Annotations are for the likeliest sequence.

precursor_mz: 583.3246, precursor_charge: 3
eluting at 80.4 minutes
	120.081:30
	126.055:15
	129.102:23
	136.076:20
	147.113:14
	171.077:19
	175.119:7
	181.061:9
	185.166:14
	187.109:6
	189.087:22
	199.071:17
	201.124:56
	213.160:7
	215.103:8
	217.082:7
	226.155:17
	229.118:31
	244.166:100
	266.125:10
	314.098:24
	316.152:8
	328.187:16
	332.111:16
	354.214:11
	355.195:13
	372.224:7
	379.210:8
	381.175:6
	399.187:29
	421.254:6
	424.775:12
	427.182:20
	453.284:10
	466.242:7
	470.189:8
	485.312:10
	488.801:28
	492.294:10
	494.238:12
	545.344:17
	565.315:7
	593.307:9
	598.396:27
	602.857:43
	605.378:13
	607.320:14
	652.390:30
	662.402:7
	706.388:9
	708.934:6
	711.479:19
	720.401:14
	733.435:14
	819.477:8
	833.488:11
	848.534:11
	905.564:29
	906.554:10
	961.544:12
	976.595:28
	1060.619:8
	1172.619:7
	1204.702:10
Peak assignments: 147.11 [y1 +K], 244.17 [y2 +P], 372.22 [y3 +Q], 485.31 [y4 +L], 598.40 [y5 +L], 711.48 [y6 +I], 848.53 [y7 +H], 424.78 [y7(2+)], 905.56 [y8 +G], 453.28 [y8(2+)], 976.60 [y9 +A], 488.80 [y9(2+)], 545.34 [y10(2+) +I], 1204.70 [y11 +D], 602.86 [y11(2+)], 652.39 [y12(2+) +V], 708.93 [y13(2+) +L], 217.08 [b2 +ES], 332.11 [b3 +D], 129.10 [y1-18], 226.16 [y2-18], 354.21 [y3-18], 355.20 [y3-17], 199.07 [b2-18], 314.10 [b3-18], 427.18 [b4-18], 189.09 [a2], 185.17 [internal LV-28], 187.11 [internal VD-28], 201.12 [internal DL-28], 213.16 [internal LV], 215.10 [internal VD], 229.12 [internal DL], 266.13 [internal AGH], 316.15 [internal SDL], 328.19 [internal DLV], 379.21 [internal IAGH], 421.25 [internal GHIL]
Plausible peptides:
* ESDLVDIAGHILLQPK | 0.99
Elemental formula: C78H130N20O25 | Calculated mass: 1746.9516 Da | Precursor mass error: +0.2 ppm | Intensity explained: 70% | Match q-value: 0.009 | Protein: Photosystem II cytochrome c550 (psbV, A0A6B7IKI5) | Protein positions: 131-146 | Neutral mass: 1746.952 Da

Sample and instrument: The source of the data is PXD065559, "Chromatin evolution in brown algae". The study surveys histone post-translational modifications across brown algae and an outgroup to trace chromatin evolution. Histones from fertile gametophytes of several species were profiled by mass spectrometry to identify modifications, alongside ChIP-seq and RNA-seq. Nuclei isolation and acid extraction of histones, TCA precipitation, short run on 14% SDS-PAGE, in-gel trypsin digestion; nanoLC-MS/MS on C18 with Orbitrap Astral (DDA, HCD) or Orbitrap Exploris 480. Sample details: organism: Undaria pinnatifida; medium: Provasoli enriched seawater; extract: acid-extracted histones, in-gel trypsin digest; method: Orbitrap Astral, data-dependent acquisition. Peptides were generated by digestion with trypsin. Peptides were fragmented with HCD.